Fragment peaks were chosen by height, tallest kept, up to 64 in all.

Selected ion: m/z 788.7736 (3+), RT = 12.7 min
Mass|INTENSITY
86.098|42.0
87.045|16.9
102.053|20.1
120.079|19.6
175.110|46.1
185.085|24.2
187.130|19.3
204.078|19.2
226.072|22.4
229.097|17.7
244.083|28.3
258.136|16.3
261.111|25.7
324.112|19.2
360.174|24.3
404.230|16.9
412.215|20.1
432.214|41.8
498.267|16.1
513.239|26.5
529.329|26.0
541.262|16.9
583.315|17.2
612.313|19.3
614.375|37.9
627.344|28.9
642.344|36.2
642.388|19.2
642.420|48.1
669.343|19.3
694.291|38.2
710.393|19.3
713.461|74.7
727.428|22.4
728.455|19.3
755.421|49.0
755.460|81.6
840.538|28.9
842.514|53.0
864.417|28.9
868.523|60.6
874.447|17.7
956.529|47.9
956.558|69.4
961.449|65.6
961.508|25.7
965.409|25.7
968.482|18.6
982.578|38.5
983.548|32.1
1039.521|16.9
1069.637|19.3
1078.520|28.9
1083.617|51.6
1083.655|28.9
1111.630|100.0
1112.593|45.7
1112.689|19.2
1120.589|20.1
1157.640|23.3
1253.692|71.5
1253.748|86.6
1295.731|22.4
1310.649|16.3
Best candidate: RFQPILLNEPSINEALQILR
Conf.: 0.90
Elemental formula: C107H178N30O30
Calculated monoisotopic mass: 2363.3325 Da
Bond coverage: 8 of 19
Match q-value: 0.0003
Order taken from the database: R1-L6, L7-N8, P10-S11, L16-R20
Fragment matches: b9 (1111.630), b6 (755.460), y6 (713.461), y8 (956.558), y7 (842.514), y5 (642.420), imm. L/I (86.098), b8 (982.578), b11 (1295.731), imm. F (120.079), y9 (1069.637), internal PSINE (541.262)

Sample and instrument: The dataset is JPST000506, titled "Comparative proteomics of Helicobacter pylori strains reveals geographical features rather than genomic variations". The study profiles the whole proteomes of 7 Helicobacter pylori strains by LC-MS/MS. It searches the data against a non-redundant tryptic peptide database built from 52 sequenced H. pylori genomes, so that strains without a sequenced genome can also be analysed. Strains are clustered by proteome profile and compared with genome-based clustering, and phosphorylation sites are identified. The sample: organism: Helicobacter pylori. The proteins had been digested by trypsin.